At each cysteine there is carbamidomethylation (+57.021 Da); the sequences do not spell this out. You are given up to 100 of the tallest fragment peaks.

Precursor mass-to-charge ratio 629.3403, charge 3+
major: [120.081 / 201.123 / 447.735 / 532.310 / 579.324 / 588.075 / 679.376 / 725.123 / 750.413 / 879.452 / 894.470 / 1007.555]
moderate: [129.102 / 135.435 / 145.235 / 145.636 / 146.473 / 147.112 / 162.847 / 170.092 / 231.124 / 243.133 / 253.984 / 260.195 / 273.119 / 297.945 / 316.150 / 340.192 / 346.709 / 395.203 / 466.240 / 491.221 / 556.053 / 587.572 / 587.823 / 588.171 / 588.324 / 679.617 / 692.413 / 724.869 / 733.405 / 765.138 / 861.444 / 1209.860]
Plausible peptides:
1. KHEALLSDLEAFGNTIK, 0.99
Modifications: none
Theoretical neutral mass: 1884.9945 Da
Cleavages seen: 11 of 16
Organism: Trichoplusia ni
Order not shown by the fragments: K1-E3, S7-D8, G13-T15
Ion assignments: 120.081 is F immonium; 129.102 is y1-H2O; 147.112 is y1; 201.123 is internal-LS; 243.133 is internal-LE; 260.195 is y2; 273.119 is internal-GNT; 316.150 is internal-LSD; 340.192 is y6++; 346.709 is b6++; 395.203 is b3; 447.735 is b8++; 466.240 is b4; 532.310 is y5; 579.324 is b5; 679.376 is y6; 692.413 is b6; 750.413 is y7; 861.444 is y8-H2O; 879.452 is y8; 894.470 is b8; 1007.555 is b9

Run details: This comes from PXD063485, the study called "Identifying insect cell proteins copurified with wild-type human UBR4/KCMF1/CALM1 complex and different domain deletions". This sample is of Trichoplusia ni origin. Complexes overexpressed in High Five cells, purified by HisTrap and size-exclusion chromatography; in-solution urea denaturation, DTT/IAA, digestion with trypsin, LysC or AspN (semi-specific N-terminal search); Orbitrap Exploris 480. Sample details: strain: High Five cells; material: purified recombinant human UBR4/KCMF1/CALM1 complex with copurified insect proteins; extract: HisTrap affinity and size-exclusion purification. Protease used: trypsin. MS instrument: Orbitrap Exploris 480 | fragmentation: HCD.